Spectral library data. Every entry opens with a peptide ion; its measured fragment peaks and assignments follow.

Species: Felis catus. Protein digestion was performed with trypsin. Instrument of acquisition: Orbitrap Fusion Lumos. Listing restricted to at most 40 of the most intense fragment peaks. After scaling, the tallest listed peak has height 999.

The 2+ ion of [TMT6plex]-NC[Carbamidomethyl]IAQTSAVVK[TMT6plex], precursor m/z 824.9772
178.24	319	?
203.72	118	?
218.54	119	?
230.17	999	whole tag
316.22	132	a(1)
344.21	280	b(1)
376.27	912	y(1)
475.34	471	y(2)
476.25	237	a(2)
493.75	134	?
504.24	727	b(2)
516.08	117	?
574.41	271	y(3)
589.33	286	a(3)
617.33	652	b(3)
645.45	183	y(4)
688.36	534	b(4)
732.48	292	y(5)
788.43	218	a(5)
815.97	228	p-H2O++
816.43	527	b(5)
833.53	516	y(6)
917.47	260	b(6)
941.18	122	?
961.59	256	y(7)
1004.49	185	b(7)
1032.62	495	y(8)
1035.78	133	?
1057.53	227	b(8)-H2O
1075.54	445	b(8)
1145.70	179	y(9)
1174.60	583	b(9)
1270.24	139	?
1273.67	146	b(10)
1305.74	225	y(10)
1325.74	125	?
1419.77	169	?
1490.81	447	?
1492.82	280	?
1493.82	356	?
Conf.: firm, 99%